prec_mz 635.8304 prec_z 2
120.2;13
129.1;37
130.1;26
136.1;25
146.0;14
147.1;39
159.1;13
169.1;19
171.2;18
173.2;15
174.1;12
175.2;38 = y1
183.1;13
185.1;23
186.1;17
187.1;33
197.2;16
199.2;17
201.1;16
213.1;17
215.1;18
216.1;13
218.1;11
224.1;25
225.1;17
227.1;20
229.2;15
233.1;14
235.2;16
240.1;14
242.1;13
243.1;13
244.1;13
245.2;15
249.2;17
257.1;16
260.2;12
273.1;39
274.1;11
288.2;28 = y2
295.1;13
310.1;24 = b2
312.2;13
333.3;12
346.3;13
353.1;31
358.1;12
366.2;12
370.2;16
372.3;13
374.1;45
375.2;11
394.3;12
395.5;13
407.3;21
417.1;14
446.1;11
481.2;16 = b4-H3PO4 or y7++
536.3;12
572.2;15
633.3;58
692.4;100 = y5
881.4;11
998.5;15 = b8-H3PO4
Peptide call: KT[Phospho]RIMC[Carbamidomethyl]ILR
Assignment confidence: leaning
Close rivals: HPMDTEITKAK, doubtful
More than one sequence is compatible with the scan.

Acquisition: Biological source: Mus musculus. Tandem mass spectra were obtained on Orbitrap Fusion Lumos. MS2 resolution: low (0.5 m/z tolerance).